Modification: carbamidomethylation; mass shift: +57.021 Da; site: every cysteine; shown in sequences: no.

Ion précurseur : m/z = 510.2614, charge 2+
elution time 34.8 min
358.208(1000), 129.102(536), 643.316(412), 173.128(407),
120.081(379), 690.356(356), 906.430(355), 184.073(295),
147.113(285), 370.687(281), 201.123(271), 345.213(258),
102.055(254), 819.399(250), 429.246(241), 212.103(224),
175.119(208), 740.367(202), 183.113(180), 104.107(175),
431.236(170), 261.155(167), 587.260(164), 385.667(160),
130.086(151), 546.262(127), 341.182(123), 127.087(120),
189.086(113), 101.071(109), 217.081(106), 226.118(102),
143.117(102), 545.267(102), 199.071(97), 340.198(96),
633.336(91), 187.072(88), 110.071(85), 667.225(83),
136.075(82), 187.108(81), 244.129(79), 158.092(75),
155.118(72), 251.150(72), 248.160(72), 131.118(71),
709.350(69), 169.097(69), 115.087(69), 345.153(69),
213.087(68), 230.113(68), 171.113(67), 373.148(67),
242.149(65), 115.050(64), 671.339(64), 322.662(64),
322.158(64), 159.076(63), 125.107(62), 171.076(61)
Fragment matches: y1 at 147.11; y2 at 261.16; y3 at 358.21; y4 at 429.25; y6 at 633.34; y7 at 690.36; y8 at 819.40; y9 at 906.43; b2 at 201.12; y1-18 at 129.10; y1-17 at 130.09; y2-17 at 244.13; y3-18 at 340.20; y3-17 at 341.18; b2-18 at 183.11; a2 at 173.13; internal GG at 115.05; internal EG-28 at 159.08; internal AP at 169.10; internal EG at 187.07; internal SE-28 at 189.09; internal SE-18 at 199.07; internal PN at 212.10; internal SE at 217.08; imm E at 102.06; imm F at 120.08
Candidate peptides: {"LSEGGFAPNK": 0.99}
Elemental formula: C45H70N12O15
Monoisotopic mass: 1018.5084 Da
Mass error: -0.1 ppm
Backbone bonds with an ion: 8 of 9
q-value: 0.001
Taxon: Chlorella vulgaris
Observed mass: 1018.508 Da
Peptide ends: one end was not made by the enzyme
Residues whose order the peaks leave open: G5-F6

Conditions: Biological source: Chlorella vulgaris. Conditions of this sample: material: whole cells; treatment: spark discharge; extract: pellet; time: directly processed. The protein sample was treated with trypsin for digestion. Precursors were fragmented using HCD; instrument: Q Exactive.